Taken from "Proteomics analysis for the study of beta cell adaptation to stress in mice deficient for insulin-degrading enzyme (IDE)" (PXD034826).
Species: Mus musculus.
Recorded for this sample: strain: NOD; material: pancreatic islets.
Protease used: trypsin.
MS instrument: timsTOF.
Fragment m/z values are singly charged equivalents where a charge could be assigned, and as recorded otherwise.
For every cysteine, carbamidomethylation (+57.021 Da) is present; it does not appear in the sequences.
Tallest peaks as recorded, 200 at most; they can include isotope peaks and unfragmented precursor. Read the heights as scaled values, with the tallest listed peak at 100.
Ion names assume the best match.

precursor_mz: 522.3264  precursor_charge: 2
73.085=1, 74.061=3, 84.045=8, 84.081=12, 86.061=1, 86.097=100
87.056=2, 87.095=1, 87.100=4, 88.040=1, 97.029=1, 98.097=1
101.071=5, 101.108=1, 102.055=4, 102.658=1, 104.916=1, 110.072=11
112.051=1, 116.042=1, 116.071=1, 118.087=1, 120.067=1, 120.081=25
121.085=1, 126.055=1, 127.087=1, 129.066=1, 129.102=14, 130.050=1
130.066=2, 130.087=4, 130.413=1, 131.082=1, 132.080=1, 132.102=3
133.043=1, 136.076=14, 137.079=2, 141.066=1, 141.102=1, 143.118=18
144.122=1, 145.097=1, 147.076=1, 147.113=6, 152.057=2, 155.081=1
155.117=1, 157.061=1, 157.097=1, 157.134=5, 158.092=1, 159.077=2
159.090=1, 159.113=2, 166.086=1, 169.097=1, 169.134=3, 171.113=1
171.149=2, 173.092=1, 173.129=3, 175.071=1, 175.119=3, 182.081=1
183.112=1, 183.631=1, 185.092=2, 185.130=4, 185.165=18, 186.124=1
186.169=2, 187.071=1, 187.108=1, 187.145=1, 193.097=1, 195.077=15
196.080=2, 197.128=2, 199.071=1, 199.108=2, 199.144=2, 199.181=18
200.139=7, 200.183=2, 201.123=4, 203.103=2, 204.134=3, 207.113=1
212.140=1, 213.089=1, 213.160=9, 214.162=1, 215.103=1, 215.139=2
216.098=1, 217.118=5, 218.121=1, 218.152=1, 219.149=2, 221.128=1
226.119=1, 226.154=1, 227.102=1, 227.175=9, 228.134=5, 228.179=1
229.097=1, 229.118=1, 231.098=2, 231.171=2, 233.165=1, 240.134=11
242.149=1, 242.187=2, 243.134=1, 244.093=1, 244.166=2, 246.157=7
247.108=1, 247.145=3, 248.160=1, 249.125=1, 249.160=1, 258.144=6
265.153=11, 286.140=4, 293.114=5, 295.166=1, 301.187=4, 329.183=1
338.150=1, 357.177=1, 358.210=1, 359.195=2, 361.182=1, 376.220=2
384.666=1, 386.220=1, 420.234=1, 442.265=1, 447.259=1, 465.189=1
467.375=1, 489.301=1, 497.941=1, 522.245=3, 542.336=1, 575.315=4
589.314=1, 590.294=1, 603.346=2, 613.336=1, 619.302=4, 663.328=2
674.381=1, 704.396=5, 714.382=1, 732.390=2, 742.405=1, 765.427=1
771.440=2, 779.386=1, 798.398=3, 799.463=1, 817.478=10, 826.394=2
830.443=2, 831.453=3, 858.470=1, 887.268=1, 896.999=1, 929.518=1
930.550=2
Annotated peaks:
mz,ion
74.061,imm(T)
84.045,imm(Q-NH3)
84.081,imm(K-NH3)
86.097,imm(L/I)
87.056,imm(N)
87.100,imm(L/I) 13C
101.071,imm(Q)
101.108,imm(K)
129.102,y1-H2O
130.087,y1-NH3
147.113,y1
199.181,a2
200.183,a2 13C
227.175,b2
228.179,b2 13C
248.160,y2
329.183,int LTN
358.210,y3-H2O
359.195,y3-NH3
376.220,y3
442.265,int LLTN
489.301,y4
603.346,y5
704.396,y6
799.463,y7-H2O
817.478,y7
Call: ILLTNIQTK
Match probability: 0.99
Also possible: none found
PTMs: none | Elemental formula: C47H86N12O14 | Theoretical neutral mass: 1042.6386 Da | Error: -0.4 ppm | Matched intensity: 39% | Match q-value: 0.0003 | From protein: Bifunctional coenzyme A synthase (Coasy, Q9DBL7) | Organism: Mus musculus